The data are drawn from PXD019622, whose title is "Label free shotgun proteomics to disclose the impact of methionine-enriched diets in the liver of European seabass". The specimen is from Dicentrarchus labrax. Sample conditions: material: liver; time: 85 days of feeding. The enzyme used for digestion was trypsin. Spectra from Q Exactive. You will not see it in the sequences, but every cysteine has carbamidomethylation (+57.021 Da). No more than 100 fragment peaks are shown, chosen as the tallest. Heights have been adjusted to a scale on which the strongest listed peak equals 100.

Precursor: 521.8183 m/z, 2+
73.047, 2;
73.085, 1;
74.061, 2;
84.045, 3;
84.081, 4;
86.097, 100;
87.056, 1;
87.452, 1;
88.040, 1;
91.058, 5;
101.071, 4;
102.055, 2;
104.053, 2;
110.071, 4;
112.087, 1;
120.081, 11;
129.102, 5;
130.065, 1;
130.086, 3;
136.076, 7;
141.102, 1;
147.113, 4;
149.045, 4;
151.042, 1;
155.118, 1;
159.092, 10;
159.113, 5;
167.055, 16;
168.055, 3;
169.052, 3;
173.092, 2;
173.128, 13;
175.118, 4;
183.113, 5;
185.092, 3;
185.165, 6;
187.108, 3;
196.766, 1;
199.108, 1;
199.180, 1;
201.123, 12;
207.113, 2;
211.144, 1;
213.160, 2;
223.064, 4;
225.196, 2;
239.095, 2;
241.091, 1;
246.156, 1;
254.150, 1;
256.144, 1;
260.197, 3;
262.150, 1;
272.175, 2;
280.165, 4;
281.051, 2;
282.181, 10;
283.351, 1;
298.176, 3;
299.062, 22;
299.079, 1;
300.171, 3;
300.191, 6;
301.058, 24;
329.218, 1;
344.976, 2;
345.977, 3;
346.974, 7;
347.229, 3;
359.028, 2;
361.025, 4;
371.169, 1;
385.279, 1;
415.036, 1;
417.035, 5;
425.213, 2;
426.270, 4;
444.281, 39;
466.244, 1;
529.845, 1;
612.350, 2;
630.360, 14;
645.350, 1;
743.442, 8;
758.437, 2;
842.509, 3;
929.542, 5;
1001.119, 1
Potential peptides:
* ISVLWPSLK: 0.99
Molecular formula: C51H83N11O12 | Error: -0.2 ppm | Share of listed intensity explained: 60% | Cleavages seen: 8 of 8 | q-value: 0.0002 | Taxon: Dicentrarchus labrax | Stretches of unproven order: none
Fragment ions: 84.081 imm. K-NH3, 86.097 imm. L/I, 129.102 y1-H2O+, 130.086 y1-NH3+, 147.113 y1+, 159.092 imm. W, 159.113 internal SV-CO, 173.128 a2+, 183.113 b2-H2O+, 185.092 internal PS, 185.165 internal VL-CO, 187.108 internal SV, 201.123 b2+, 213.160 internal VL, 260.197 y2+, 272.175 internal LW-CO, 280.165 internal PSL-H2O, 282.181 b3-H2O+, 298.176 internal PSL, 300.171 internal LW, 300.191 b3+, 329.218 y3-H2O+, 347.229 y3+, 371.169 internal WPS, 426.270 y4-H2O+, 444.281 y4+, 612.350 y5-H2O+, 630.360 y5+, 743.442 y6+, 842.509 y7+, 929.542 y8+